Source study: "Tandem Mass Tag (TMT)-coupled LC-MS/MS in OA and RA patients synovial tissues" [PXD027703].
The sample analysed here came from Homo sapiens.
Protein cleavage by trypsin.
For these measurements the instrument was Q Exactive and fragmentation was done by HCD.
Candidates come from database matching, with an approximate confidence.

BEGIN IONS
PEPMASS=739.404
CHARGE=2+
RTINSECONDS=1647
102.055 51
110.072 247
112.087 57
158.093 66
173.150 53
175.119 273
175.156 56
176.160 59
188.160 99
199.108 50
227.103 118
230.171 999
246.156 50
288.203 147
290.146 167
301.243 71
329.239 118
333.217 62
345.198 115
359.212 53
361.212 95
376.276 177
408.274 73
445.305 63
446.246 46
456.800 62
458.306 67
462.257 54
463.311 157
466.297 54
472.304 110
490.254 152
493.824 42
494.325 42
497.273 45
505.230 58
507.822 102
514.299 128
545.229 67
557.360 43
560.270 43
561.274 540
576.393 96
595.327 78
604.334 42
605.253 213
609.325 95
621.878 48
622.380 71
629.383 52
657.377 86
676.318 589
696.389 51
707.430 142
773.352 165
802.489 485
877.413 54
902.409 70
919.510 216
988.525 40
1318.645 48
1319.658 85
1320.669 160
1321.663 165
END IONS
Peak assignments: 376.276: y(1), 463.311: y(2), 576.393: y(3), 802.489: y(5), 361.212: b(1), 490.254: b(2), 676.318: b(4), 902.409: b(6), 333.217: a(1), 462.257: a(2), 102.055: imm(E), 230.171: whole tag
Suggested sequence: [TMT6plex]-MEADPELSK[TMT6plex]
Estimated confidence: 99%
Modifications: a TMT 6/10/11-plex tag on the N-terminus and a TMT 6/10/11-plex tag on K9; Matched intensity: 37%; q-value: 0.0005; Protein match: U5 small nuclear ribonucleoprotein 200 kDa helicase (SNRNP200, O75643); Protein's organism: Homo sapiens; Order taken from the database: A3-D4, P5-E6